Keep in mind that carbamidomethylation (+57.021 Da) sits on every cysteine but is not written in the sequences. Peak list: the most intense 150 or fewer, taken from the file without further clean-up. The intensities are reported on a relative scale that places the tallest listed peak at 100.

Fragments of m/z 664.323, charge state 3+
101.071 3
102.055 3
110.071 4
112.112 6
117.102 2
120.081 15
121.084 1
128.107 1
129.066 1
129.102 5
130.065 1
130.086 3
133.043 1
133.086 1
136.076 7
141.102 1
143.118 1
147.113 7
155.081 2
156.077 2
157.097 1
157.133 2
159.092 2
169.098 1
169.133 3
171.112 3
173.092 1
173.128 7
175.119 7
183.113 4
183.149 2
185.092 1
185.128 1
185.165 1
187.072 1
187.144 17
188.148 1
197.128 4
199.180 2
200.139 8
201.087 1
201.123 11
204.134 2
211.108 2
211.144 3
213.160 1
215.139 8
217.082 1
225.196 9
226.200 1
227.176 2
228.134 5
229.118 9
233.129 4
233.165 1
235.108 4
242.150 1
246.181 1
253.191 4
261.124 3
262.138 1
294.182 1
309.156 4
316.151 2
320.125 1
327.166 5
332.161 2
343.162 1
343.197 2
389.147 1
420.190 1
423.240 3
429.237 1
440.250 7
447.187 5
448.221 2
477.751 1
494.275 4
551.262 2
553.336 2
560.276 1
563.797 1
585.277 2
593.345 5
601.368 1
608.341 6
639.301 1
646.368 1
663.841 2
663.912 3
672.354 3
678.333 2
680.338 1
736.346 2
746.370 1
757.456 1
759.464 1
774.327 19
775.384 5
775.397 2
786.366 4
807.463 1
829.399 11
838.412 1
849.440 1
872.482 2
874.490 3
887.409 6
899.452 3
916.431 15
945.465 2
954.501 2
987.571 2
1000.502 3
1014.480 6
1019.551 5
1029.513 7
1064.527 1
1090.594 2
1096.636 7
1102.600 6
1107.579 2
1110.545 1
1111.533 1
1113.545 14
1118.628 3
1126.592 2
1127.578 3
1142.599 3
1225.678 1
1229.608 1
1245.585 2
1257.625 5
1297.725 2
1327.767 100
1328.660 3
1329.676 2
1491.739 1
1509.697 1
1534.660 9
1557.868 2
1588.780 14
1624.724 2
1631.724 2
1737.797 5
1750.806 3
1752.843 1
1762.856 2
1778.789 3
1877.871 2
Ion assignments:
147.113  y1
262.138  y2
448.221  y3
585.277  y4
829.399  y6
916.431  y7
1029.513  y8
1142.599  y9
1257.625  y10
1328.660  y11
1491.739  y12
746.370  y12²⁺
1588.780  y13
838.412  y14²⁺
1762.856  y15
1877.871  y16
229.118  b2
316.151  b3
129.102  y1-H2O
130.086  y1-NH3
211.108  b2-H2O
201.123  a2
332.161  int PYA
429.237  int DLLS
447.187  int PYAD
110.071  Imm-H
120.081  Imm-F
136.076  Imm-Y
159.092  Imm-W
121.084  Imm-F M+1
Candidate: LDSSPYADLLSPFHWDK (99%)
Formula: C93H131N21O28
Intensity explained: 24%
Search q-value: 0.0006
Precursor neutral mass: 1989.947 Da

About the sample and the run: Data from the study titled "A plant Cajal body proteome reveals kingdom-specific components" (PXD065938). Taxon: Nicotiana benthamiana. Conditions of this sample: material: leaf nuclear fractions and isolated Cajal bodies; extract: fluorescence-activated sorted nuclei and particles, crosslink reversed; method: label-free, Orbitrap Exploris 480, top20 HCD; pooled peak list. The digest was prepared with trypsin. Processing: isotope clusters collapsed and converted to charge 1; other peaks left as measured.